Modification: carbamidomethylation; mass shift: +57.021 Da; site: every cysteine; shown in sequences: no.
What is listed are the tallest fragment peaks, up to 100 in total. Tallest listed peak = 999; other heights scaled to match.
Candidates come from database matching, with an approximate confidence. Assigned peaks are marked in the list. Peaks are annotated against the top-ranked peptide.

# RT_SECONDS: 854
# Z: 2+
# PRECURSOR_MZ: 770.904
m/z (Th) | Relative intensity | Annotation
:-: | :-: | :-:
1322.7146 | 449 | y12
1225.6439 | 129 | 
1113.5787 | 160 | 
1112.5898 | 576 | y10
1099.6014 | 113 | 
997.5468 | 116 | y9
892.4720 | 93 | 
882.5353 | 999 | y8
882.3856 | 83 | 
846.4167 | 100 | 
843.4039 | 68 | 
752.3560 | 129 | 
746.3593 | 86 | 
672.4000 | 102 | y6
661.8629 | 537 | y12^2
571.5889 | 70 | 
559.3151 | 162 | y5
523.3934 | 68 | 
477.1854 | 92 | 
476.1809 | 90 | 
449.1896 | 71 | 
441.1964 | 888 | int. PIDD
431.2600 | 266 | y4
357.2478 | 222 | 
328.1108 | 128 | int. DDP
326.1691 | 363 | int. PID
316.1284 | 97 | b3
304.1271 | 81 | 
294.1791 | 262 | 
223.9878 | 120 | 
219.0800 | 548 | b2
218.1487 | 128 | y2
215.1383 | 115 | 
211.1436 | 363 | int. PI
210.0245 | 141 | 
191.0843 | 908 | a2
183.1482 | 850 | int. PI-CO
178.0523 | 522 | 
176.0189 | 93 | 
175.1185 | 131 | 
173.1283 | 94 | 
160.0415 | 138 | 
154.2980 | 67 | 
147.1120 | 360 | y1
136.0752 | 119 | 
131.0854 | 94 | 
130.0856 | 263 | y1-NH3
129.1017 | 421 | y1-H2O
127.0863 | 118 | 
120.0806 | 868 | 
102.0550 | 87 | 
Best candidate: M(+15.99)APIDDPIIQNVAK, 99%
Modified residues: oxidation on M1
Share of listed intensity explained: 65%
Backbone bonds with an ion: 10 of 13
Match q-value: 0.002
Protein match: 1-phosphatidylinositol 4-kinase (DDB_G0277537, Q54ZN9)
Protein positions: 1948-1961

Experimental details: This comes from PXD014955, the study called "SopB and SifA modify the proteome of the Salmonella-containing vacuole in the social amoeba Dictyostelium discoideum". The study's record names Dictyostelium discoideum and Salmonella enterica subsp. enterica serovar Typhimurium str. 14028S. The sample: fraction: gel slice 1. Protease used: trypsin. Setup: Q Exactive, HCD.